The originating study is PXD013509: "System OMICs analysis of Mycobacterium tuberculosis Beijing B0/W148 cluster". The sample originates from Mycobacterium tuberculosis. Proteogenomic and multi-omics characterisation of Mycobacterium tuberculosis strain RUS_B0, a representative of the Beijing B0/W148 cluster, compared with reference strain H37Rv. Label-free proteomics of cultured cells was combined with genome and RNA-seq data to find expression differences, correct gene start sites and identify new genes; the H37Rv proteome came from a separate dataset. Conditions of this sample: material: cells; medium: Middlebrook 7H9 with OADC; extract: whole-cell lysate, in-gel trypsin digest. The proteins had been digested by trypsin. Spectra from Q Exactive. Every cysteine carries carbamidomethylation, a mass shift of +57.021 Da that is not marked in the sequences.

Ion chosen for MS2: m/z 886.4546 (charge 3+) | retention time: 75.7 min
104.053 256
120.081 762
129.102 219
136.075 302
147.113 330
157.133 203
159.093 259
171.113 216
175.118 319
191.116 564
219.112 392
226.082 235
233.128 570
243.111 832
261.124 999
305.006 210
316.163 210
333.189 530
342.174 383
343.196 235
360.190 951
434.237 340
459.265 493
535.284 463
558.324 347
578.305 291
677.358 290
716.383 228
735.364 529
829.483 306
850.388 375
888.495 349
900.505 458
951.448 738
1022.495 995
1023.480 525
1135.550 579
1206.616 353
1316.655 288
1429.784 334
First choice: AFPYVVVTGIAMTTALATDAETTWK, probability 99%
Modifications: none; Formula: C122H189N27O37S; Theoretical neutral mass: 2656.3458 Da; Precursor mass error: -1.5 ppm; Intensity explained: 70%; Backbone bonds with an ion: 14 of 24; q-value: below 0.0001; Observed mass: 2656.342 Da
Labelled peaks: 104.053 (immonium M); 120.081 (immonium F); 129.102 (y1-H2O); 136.075 (immonium Y); 147.113 (y1); 159.093 (immonium W); 171.113 (internal GI); 191.116 (a2); 219.112 (b2); 233.128 (internal PY-CO); 261.124 (internal PY); 316.163 (b3); 333.189 (y2); 343.196 (internal TGIA); 360.190 (internal PYV); 434.237 (y3); 535.284 (y4); 558.324 (internal PYVVV); 578.305 (b5); 677.358 (b6); 735.364 (y6); 850.388 (y7); 951.448 (y8); 1022.495 (y9); 1135.550 (y10); 1206.616 (y11)